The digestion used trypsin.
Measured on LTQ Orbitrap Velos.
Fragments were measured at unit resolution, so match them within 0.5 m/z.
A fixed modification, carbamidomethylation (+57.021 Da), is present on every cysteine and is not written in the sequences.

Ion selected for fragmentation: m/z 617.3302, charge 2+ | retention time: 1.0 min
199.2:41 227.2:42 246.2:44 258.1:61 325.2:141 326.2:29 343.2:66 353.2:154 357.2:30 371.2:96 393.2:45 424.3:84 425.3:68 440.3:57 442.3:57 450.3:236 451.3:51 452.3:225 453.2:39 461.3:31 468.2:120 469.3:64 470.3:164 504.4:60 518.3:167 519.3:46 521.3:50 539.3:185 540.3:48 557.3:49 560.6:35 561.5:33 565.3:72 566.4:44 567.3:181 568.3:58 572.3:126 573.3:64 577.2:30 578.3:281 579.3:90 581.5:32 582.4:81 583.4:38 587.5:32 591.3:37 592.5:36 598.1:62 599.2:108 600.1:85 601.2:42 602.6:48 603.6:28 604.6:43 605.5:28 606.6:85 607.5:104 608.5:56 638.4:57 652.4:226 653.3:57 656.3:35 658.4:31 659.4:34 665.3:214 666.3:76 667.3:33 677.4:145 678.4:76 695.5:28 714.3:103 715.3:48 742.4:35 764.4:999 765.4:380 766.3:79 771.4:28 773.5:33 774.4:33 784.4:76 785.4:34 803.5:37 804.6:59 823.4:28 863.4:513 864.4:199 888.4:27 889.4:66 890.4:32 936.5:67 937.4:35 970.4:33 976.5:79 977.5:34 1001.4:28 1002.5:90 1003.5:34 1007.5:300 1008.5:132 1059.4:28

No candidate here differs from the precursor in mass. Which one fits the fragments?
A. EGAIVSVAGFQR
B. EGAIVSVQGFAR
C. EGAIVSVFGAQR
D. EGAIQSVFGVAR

Candidate B.

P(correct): 99%
Fragment assignments: y2 = 246.2, b3 = 258.1, a4 = 343.2, b4-H2O = 353.2, b4 = 371.2, y3 = 393.2, a5 = 442.3, y4 = 450.3, y4 isotope = 451.3, b5-H2O = 452.3, b5-H2O isotope = 453.2, b5 = 470.3, b6-H2O = 539.3, b6-H2O isotope = 540.3, b6 = 557.3, y5 = 578.3, y5 isotope = 579.3, b7-H2O = 638.4, b7 = 656.3, y6 = 677.4, y6 isotope = 678.4, y7 = 764.4, y7 isotope = 765.4, b8 = 784.4, b8 isotope = 785.4, b9-H2O = 823.4, y8 = 863.4, y8 isotope = 864.4, y9 = 976.5, y9 isotope = 977.5